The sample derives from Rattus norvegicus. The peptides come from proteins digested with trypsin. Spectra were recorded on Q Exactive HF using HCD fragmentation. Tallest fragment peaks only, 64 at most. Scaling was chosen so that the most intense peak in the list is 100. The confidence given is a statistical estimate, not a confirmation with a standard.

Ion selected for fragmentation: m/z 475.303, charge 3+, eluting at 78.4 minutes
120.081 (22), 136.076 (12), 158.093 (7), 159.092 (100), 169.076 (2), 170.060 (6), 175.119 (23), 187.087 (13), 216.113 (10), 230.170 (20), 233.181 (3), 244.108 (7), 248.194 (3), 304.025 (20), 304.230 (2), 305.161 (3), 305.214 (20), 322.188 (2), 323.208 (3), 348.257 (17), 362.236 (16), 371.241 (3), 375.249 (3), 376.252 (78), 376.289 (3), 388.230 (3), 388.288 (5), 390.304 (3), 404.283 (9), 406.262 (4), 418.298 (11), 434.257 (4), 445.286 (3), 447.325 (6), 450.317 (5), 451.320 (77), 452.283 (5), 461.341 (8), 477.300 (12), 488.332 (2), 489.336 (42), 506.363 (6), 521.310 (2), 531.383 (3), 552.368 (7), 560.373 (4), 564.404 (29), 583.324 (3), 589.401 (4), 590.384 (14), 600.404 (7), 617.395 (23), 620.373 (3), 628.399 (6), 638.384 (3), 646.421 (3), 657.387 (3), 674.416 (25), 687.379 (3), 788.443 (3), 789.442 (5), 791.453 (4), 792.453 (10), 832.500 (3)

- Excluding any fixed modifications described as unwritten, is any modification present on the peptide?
  Yes. Present: a TMTpro tag on the N-terminus and a TMTpro tag on K7.

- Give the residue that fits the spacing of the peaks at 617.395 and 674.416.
  A gap of 57.021 fits glycine (G), residue mass 57.021.

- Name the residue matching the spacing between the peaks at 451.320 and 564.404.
  A residue mass of 113.084, that of leucine or isoleucine (L/I), matches the observed gap of 113.084.

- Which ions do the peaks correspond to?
  159.092 immonium W
376.252 b1
451.320 y1
489.336 b2
564.404 y2
674.416 b4
617.395 b3
305.214 intact tag
348.257 a1
216.113 int. GW-CO
461.341 a2
244.108 int. GW
589.401 a3
657.387 b4-NH3
646.421 a4

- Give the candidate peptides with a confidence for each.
  #1 [+304.2071]-AIQGWLK[+304.2071] (confidence 0.98)

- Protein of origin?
  Triokinase/FMN cyclase (Tkfc, Q4KLZ6), residues 414 to 420.